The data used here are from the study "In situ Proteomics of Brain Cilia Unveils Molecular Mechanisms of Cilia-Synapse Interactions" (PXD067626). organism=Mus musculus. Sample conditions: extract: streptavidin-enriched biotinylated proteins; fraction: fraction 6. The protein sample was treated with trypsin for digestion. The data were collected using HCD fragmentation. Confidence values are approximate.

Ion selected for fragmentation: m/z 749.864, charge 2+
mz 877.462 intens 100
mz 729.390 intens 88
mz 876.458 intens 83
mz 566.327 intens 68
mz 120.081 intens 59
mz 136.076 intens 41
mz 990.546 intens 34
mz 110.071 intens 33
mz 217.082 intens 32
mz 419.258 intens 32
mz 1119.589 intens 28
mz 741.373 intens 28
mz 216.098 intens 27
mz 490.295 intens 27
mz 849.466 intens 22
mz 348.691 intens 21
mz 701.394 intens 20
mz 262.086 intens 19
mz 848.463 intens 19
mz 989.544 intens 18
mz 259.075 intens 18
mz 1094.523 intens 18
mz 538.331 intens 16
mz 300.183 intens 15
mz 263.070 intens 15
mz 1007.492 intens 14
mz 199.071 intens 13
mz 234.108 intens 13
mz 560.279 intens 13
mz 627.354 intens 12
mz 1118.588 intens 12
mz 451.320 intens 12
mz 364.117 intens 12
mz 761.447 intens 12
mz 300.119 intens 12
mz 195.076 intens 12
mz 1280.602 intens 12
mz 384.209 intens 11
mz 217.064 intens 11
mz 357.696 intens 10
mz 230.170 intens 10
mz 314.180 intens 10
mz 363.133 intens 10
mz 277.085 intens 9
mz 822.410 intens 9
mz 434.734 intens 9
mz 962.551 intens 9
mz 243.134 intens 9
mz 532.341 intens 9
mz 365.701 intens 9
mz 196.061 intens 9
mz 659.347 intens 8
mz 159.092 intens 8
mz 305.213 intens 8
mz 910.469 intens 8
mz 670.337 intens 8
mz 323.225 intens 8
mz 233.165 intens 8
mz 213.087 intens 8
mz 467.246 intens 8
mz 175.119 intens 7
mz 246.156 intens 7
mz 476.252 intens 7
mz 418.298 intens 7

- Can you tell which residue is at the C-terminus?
  That is threonine (T).

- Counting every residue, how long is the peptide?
  It has 9 residues.

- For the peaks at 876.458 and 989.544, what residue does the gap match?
  Peak-to-peak difference 113.086; matches leucine or isoleucine (L/I), residue mass 113.084.

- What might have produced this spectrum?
    [+304.2071]-NFYFLEM[+15.9949]NT (0.99)

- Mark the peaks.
  - F immonium, 120.08
- Y immonium, 136.08
- y2-18, 216.10
- y2-17, 217.08
- y2, 234.11
- LE internal, 243.13
- EM[+15.9949]-18 internal, 259.08
- M[+15.9949]N internal, 262.09
- EM[+15.9949] internal, 277.09
- tag ion, 305.21
- y3-18, 363.13
- y3-17, 364.12
- b1, 419.26
- a2, 538.33
- b2, 566.33
- a3, 701.39
- b3, 729.39
- a4, 848.46
- b4, 876.46
- b5, 989.54
- b6, 1118.59

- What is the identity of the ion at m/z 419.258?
  For m/z 419.258, the assignment is b1: the first residue (N), charge 1+.